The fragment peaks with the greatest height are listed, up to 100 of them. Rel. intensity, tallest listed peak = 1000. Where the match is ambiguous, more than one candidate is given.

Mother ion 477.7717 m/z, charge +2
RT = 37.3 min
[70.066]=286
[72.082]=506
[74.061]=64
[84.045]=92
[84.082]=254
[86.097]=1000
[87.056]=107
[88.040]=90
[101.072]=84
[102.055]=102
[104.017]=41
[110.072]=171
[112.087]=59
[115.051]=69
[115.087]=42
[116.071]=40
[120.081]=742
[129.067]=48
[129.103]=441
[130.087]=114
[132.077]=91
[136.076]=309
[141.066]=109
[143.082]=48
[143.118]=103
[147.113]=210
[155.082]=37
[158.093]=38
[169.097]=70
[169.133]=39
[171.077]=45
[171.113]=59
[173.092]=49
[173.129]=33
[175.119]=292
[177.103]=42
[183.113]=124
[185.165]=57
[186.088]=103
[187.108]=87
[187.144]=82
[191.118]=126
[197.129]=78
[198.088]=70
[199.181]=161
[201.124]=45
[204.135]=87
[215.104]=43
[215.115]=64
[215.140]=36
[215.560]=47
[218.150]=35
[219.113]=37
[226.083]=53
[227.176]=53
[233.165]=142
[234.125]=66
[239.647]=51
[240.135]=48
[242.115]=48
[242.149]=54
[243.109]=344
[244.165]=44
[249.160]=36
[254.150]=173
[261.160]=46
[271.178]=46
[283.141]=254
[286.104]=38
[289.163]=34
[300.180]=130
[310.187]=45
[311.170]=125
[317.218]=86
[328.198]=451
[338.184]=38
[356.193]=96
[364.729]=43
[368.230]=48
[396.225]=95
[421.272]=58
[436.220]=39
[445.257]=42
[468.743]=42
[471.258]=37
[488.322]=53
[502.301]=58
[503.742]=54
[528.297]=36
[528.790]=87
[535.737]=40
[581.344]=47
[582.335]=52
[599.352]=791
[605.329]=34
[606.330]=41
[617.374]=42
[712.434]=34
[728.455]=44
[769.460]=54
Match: GGAGLPGQLGK (prob. 0.99)
Modified residues: none
Calculated monoisotopic mass: 953.5294 Da
Mass error: -0.6 ppm
Cleavages seen: 8 of 10
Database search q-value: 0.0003
Protein match: peptidylprolyl isomerase (Esi_0091_0062, D7G8Q7)
Location: 310-320
Protein's organism: Ectocarpus siliculosus
Observed mass: 953.529 Da
Assignments:
- P immonium, 70.066
- Q-NH3 immonium, 84.045
- K-NH3 immonium, 84.082
- L/I immonium, 86.097
- a(2), 87.056
- Q immonium, 101.072
- b(2), 115.051
- y(1)-H2O, 129.103
- y(1)-NH3, 130.087
- y(1), 147.113
- a(3), 158.093
- b(3), 186.088
- y(2)-NH3, 187.108
- y(2), 204.135
- a(4), 215.115
- int. AGL, 242.149
- b(4), 243.109
- int. PGQ, 283.141
- y(6)++, 300.180
- y(3), 317.218
- a(5), 328.198
- b(5)-H2O, 338.184
- b(5), 356.193
- int. LPGQ, 396.225
- y(5), 502.301
- y(6), 599.352
- y(7), 712.434
- y(8), 769.460

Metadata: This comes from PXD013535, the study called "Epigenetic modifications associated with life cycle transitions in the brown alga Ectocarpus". The sample was prepared from Ectocarpus siliculosus. Experimental condition: strain: Ec32; material: histones from isolated nuclei; extract: acid-extracted histones, SDS-PAGE gel band, protease digest. Proteolytic enzyme: trypsin. Mass spectrometer Q Exactive HF-X, fragmentation HCD.